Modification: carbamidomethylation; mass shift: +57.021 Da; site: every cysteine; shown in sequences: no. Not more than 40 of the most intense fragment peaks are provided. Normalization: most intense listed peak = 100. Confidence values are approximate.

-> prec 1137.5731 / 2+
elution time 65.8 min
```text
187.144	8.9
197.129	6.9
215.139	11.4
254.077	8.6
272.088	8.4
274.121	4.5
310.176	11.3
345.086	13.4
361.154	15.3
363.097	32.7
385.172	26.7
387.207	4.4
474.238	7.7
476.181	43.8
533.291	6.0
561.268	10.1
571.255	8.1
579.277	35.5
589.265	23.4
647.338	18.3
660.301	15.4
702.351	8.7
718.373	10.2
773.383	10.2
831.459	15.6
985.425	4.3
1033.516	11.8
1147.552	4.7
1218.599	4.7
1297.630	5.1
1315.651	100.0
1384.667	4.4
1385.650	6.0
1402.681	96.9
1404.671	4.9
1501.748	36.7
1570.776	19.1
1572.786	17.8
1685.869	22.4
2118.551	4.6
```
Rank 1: DSCLILAVSPANSDLANSDALK
Confidence in the match: very strong
Modified residues: only the fixed ones
Chemical formula: C95H160N26O36S
Precursor neutral mass: 2273.132 Da
Order not fixed by the main ion series: D1-C3, S13-D14, S18-K22
Identified fragments: internal CL (274.121), b3-H2O (345.086), internal SCL (361.154), b3 (363.097), internal CLI (387.207), internal SCLI (474.238), b4 (476.181), y5 (533.291), a5 (561.268), b5-H2O (571.255), b5 (589.265), y6 (647.338), b6 (702.351), y7 (718.373), b7 (773.383), y8 (831.459), y10 (1033.516), y11 (1147.552), y12 (1218.599), y13-H2O (1297.630), y13 (1315.651), y14-H2O (1384.667), y14-NH3 (1385.650), y14 (1402.681), y15 (1501.748), y16 (1572.786), y17 (1685.869)

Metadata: organism=Schistosoma mansoni. Experimental condition: material: esophageal fragment; time: adult, 45 days after mouse infection. Proteins were proteolysed with trypsin.